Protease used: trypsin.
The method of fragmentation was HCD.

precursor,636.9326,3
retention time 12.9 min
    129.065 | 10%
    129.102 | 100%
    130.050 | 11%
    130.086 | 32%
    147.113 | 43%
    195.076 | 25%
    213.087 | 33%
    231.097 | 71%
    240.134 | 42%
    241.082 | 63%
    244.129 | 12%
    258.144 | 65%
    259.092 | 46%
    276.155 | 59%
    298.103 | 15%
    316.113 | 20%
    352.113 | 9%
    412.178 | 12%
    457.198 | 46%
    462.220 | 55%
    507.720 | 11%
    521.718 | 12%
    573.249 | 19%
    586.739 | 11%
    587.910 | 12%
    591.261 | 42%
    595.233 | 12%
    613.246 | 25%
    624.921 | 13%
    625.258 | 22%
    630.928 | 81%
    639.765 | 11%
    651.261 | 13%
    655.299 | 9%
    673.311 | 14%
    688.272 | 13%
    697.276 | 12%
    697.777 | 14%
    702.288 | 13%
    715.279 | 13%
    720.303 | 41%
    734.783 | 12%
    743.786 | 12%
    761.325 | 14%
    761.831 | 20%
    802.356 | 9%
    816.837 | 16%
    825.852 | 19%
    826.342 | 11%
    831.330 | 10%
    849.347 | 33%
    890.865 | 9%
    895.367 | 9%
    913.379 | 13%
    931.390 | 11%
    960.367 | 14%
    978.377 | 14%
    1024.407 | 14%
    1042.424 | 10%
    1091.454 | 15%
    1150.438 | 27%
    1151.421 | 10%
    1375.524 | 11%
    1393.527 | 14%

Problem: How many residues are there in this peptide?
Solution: 16 residues.

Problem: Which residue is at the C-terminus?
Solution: The residue is lysine (K).

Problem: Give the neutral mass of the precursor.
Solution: That works out to 1907.776 Da: (m/z − 1.00728) × 3.

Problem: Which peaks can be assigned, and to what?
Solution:
147.113  y1 +K
276.155  y2 +E
462.220  y4 +GE
591.261  y5 +E
720.303  y6 +E
849.347  y7 +E
978.377  y8 +E
1150.438  y10 +GD
639.765  y11++ +K
697.276  y12++ +D
761.325  y13++ +K
825.852  y14++ +E
259.092  b2 +EE
931.390  b8
129.102  y1-H2O
130.086  y1-NH3
258.144  y2-H2O
573.249  y5-H2O
702.288  y6-H2O
831.330  y7-H2O
960.367  y8-H2O
688.272  y12-H2O++
816.837  y14-H2O++
241.082  b2-H2O
613.246  b5-H2O
913.379  b8-H2O
457.198  b8-H2O++
1042.424  b9-H2O
521.718  b9-H2O++
586.739  b10-NH3++
651.261  b11-NH3++
715.279  b12-H2O++
743.786  b13-H2O++
231.097  a2
630.928  prec-H2O+++
244.129  int KD
298.103  int EEG-H2O
316.113  int EEG
697.777  y12++ isotope
761.831  y13++ isotope

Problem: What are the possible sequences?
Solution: EEEKDKGDEEEEGEEK
Confidence in the match: 99%

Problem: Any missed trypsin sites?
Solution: Yes: after K4 and K6 (2 in all).

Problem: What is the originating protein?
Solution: Calnexin (CANX, P27824), residues 532 to 547.